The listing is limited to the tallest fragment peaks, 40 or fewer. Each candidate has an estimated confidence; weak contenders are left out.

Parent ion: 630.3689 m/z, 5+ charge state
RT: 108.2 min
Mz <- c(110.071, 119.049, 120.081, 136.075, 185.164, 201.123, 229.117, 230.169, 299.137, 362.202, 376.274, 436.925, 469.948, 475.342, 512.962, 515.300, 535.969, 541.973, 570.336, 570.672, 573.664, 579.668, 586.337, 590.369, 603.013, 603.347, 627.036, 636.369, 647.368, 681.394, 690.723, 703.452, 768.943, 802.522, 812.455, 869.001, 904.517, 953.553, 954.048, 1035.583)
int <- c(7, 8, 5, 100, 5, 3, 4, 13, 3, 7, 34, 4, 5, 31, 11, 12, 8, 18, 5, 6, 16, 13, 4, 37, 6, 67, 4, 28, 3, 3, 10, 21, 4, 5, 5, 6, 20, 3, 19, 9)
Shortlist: {"(tmt)-VADAHLDK(tmt)VESIAVYYLVLDVK(tmt)": 0.99}
Modified residues: a TMT 6/10/11-plex tag on the N-terminus, a TMT 6/10/11-plex tag on K8 and a TMT 6/10/11-plex tag on K22; Chemical formula: C138[13C]12H242N29[15N]3O40; Calculated mass: 3146.8200 Da; Cleavages seen: 16 of 21
Marked peaks: imm H at 110.071; imm Y at 136.075; internal SI at 201.123; internal LD at 229.117; whole tag at 230.169; b5^2 at 362.202; y1 at 376.274; b8^3 at 436.925; b9^3 at 469.948; y2 at 475.342; b10^3 at 512.962; b3 at 515.300; b11^3 at 541.973; b12^3 at 579.668; b4 at 586.337; y3 at 590.369; b13^3 at 603.347; b14^3 at 636.369; b15^3 at 690.723; y4 at 703.452; b10^2 at 768.943; y5 at 802.522; b11^2 at 812.455; b12^2 at 869.001; b13^2 at 904.517; b14^2 at 954.048; b15^2 at 1035.583

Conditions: The analysed material came from Bos taurus. Naturally occurring bovine mastitis was studied by quantifying milk and serum proteome changes in healthy cows, cows with subclinical mastitis and cows with clinical mastitis. Samples from individual cows were TMT sixplex labelled together with a pooled internal standard and analysed by shotgun LC-MS/MS; these runs are the serum sets. Conditions of this sample: material: serum. Protease for the digest: trypsin. The instrument was Q Exactive.